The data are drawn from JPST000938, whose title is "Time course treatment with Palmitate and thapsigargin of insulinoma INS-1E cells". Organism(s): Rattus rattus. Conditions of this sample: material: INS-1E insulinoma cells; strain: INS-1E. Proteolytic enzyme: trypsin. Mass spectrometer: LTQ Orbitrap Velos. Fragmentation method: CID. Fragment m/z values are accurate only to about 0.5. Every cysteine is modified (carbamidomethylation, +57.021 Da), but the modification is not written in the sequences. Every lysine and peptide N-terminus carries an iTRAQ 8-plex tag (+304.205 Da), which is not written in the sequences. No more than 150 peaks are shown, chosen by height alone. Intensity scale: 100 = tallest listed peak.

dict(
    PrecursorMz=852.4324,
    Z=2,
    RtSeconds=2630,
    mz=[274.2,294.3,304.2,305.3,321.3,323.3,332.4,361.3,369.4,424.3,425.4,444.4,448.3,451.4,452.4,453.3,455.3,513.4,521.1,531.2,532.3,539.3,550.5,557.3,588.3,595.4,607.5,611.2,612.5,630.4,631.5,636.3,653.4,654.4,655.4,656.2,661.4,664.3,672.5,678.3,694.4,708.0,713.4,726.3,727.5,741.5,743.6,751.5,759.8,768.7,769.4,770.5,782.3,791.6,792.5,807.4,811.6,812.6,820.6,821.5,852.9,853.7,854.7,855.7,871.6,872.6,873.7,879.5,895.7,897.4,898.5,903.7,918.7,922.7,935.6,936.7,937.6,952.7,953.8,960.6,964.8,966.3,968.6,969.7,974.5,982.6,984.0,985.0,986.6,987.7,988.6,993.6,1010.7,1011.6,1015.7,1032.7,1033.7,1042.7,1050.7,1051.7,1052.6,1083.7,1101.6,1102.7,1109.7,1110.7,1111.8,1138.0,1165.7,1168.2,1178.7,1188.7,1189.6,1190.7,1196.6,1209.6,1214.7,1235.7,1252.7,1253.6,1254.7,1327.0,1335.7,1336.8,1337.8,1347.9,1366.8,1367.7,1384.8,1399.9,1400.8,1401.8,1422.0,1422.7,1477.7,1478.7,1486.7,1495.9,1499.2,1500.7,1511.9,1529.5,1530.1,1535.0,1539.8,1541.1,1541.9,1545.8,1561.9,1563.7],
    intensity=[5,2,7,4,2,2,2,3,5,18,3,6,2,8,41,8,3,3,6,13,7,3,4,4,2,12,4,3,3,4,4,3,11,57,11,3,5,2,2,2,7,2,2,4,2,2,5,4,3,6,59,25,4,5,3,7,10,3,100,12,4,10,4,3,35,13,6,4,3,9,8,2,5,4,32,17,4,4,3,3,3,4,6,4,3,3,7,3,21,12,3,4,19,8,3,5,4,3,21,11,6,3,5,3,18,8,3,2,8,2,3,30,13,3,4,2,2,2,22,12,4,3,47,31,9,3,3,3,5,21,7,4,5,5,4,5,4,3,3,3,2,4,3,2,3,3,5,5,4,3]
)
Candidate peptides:
#1 FSDDQLVSM(ox)SVR - 99%
Molecular formula: C65[13C]7H118N19[15N]O25S
Theoretical neutral mass: 1702.8503 Da
Precursor error: -0.0 ppm
Explained intensity: 38%
Order not fixed by the main ion series: V11-R12
Interpreted peaks:
y2 274.2
y3 361.3
a1 424.3
b1 452.4
b1+i 453.3
y5 595.4
b3 654.4
b3+i 655.4
y6 694.4
a4 741.5
b4-H2O 751.5
b4 769.4
b4+i 770.5
b5-H2O 879.5
b5 897.4
y8 935.6
y8+i 936.7
b6-NH3 993.6
b6 1010.7
b6+i 1011.6
y9-H2O 1032.7
y9-H2O+i 1033.7
y9 1050.7
y9+i 1051.7
b7 1109.7
b7+i 1110.7
y10 1165.7
b8-H2O 1178.7
b8 1196.6
y11 1252.7
y11+i 1253.6
b11-H2O 1511.9